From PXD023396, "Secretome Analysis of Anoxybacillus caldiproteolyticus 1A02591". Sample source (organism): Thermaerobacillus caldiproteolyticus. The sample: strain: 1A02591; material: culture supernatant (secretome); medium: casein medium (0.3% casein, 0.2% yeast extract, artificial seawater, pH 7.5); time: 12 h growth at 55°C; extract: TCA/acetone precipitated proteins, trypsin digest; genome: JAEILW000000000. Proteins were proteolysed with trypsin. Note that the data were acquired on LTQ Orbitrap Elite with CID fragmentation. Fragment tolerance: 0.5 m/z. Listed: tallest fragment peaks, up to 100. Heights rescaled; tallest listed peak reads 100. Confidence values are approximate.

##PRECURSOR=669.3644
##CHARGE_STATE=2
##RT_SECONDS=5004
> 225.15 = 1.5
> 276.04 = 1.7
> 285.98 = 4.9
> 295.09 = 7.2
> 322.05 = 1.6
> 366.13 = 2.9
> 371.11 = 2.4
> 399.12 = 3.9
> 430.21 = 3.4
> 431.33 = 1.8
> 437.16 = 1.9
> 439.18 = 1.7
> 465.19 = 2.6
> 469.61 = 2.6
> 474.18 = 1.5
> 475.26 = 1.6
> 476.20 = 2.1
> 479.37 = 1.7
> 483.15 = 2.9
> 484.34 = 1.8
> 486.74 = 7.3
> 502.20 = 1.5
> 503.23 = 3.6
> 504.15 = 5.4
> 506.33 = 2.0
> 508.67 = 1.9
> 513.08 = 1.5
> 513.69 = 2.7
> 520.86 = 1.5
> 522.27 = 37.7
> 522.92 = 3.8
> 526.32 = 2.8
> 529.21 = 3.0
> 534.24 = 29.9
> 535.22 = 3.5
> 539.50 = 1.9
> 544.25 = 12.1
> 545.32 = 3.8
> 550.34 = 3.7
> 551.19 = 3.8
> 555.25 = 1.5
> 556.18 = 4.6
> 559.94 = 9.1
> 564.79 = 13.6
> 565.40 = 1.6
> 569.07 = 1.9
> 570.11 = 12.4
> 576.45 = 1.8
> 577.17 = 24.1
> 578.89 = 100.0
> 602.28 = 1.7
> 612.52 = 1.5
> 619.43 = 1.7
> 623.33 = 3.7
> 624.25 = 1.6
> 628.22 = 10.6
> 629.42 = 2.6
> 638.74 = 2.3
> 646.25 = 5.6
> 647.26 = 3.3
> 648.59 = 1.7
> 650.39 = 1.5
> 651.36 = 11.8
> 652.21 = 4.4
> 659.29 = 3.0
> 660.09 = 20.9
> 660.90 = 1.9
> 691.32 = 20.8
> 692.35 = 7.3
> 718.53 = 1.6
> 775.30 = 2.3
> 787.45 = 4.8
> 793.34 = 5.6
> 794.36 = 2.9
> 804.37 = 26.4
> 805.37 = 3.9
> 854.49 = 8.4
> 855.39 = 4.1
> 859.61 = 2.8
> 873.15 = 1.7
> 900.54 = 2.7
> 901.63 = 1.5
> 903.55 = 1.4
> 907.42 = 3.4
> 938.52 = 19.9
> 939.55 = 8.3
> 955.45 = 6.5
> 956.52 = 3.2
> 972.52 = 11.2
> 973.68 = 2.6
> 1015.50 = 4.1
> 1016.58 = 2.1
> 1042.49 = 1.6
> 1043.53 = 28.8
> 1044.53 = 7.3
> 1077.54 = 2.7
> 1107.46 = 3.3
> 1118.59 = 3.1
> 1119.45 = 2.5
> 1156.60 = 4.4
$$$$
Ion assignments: 295.09 [y2]; 366.13 [y3]; 804.37 [y7]; 534.24 [b5]; 972.52 [b9]; 1043.53 [b10]; 522.27 [b10 2+]; 1156.60 [b11]; 578.89 [b11 2+]; 787.45 [y7-NH3]; 955.45 [b9-NH3]; 1015.50 [a10]; 660.09 [precursor-H2O 2+]; 535.22 [b5 M+1]; 805.37 [y7 M+1]; 956.52 [b9-NH3 M+1]; 973.68 [b9 M+1]; 1044.53 [b10 M+1]
What it could be:
1. SHPLVPNNIAIY, confident
Modified residues: none
Molecular formula: C62H96N16O17
Calculated monoisotopic mass: 1336.7139 Da
Precursor error: +0.2 ppm
Share of listed intensity explained: 47%
Bond coverage: 4 of 11
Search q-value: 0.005
Source protein: carbonic anhydrase (HNR31_002082, A0A7V9Z7C1)
Protein's organism: Thermaerobacillus caldiproteolyticus
Neutral mass: 1336.714 Da